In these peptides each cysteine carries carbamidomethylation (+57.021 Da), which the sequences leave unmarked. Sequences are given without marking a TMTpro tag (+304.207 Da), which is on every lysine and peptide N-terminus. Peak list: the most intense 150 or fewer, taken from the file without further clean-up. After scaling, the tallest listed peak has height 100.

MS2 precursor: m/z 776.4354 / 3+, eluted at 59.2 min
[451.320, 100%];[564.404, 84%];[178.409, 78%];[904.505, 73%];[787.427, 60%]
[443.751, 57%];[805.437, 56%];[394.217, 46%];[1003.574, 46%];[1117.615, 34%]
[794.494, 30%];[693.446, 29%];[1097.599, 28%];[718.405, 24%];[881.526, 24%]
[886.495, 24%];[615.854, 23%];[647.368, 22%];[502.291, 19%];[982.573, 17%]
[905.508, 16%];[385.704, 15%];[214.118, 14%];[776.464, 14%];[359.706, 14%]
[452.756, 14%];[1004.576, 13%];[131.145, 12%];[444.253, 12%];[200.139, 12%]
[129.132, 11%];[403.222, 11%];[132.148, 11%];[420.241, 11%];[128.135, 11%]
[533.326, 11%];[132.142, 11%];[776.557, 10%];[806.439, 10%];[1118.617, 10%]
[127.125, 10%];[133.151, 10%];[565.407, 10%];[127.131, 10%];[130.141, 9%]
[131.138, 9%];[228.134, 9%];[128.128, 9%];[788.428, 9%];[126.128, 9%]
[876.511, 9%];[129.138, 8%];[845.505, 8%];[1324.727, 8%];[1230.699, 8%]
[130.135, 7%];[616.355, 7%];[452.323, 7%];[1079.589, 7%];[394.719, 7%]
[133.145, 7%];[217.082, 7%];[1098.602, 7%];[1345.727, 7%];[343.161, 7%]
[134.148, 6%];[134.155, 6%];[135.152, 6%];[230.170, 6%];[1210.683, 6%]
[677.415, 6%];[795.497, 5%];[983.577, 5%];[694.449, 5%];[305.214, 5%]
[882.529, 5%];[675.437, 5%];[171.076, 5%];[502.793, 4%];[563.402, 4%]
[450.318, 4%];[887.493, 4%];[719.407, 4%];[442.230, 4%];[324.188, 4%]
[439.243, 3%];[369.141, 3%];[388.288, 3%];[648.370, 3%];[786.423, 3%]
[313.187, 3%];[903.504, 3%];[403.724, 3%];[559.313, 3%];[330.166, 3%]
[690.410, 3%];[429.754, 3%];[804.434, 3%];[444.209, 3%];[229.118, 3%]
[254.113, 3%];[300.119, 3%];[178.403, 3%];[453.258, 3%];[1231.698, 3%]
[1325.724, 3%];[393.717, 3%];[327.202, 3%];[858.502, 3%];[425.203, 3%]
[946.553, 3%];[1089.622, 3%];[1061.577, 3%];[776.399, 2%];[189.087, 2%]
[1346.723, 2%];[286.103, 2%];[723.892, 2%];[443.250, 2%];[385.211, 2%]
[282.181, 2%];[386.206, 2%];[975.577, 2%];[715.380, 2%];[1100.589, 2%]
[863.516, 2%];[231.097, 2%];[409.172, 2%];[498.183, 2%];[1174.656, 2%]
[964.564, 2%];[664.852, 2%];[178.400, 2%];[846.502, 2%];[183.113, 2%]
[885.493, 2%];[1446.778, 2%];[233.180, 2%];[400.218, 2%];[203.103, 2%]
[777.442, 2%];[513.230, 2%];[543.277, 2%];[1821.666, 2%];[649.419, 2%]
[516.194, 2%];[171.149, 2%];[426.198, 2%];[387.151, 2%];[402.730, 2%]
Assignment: DLNASVVNIDTSTEIK - 99%
PTMs: only the fixed ones
Formula: C88[13C]14H173N21[15N]4O35
Matched intensity: 71%
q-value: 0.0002
Protein's organism: Homo sapiens
Fragment assignments: 451.320 (y1), 564.404 (y2), 693.446 (y3), 794.494 (y4), 881.526 (y5), 982.573 (y6), 1097.599 (y7), 1210.683 (y8), 1324.727 (y9), 420.241 (b1), 533.326 (b2), 647.368 (b3), 718.405 (b4), 805.437 (b5), 904.505 (b6), 1003.574 (b7), 1117.615 (b8), 1230.699 (b9), 1345.727 (b10), 1446.778 (b11), 675.437 (y3-H2O), 863.516 (y5-H2O), 964.564 (y6-H2O), 1079.589 (y7-H2O), 787.427 (b5-H2O), 886.495 (b6-H2O), 1100.589 (b8-NH3), 690.410 (a4), 777.442 (a5), 876.511 (a6), 975.577 (a7), 1089.622 (a8), 171.076 (int. TS-H2O), 189.087 (int. TS), 200.139 (int. LN-CO), 203.103 (int. TE-CO), 214.118 (int. VN), 217.082 (int. DT), 228.134 (int. LN), 229.118 (int. ID), 231.097 (int. TE), 313.187 (int. VVN), 327.202 (int. VNI), 330.166 (int. IDT), 343.161 (int. NID), 386.206 (int. LNAS), 400.218 (int. SVVN), 442.230 (int. VNID), 444.209 (int. NIDT), 305.214 (whole tag), 126.128 (reporter), 127.125 (reporter), 127.131 (reporter), 128.128 (reporter), 128.135 (reporter), 129.132 (reporter), 129.138 (reporter), 130.135 (reporter), 130.141 (reporter), 131.138 (reporter), 131.145 (reporter), 132.142 (reporter), 132.148 (reporter), 133.145 (reporter), 133.151 (reporter), 134.148 (reporter), 134.155 (reporter), 135.152 (reporter), 452.323 (y1 iso1), 565.407 (y2 iso1), 648.370 (b3 iso1), 694.449 (y3 iso1), 719.407 (b4 iso1), 788.428 (b5-H2O iso1), 795.497 (y4 iso1), 806.439 (b5 iso1), 882.529 (y5 iso1), 887.493 (b6-H2O iso1), 905.508 (b6 iso1), 983.577 (y6 iso1), 1004.576 (b7 iso1), 1098.602 (y7 iso1), 1118.617 (b8 iso1), 1231.698 (b9 iso1), 1325.724 (y9 iso1), 1346.723 (b10 iso1)

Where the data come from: The sample analysed here came from Homo sapiens. Conditions of this sample: strain: HCT116; material: cell lysate; extract: soluble fraction after 48-58 °C heat gradient; multiplexed treatments: water control, O-acetyl-ADP-ribose, ADP-ribose, nicotinamide, NAD, AMP (1 mM each). Protein digestion was performed with trypsin. The instrument was Orbitrap Fusion Lumos, and the fragmentation method was HCD.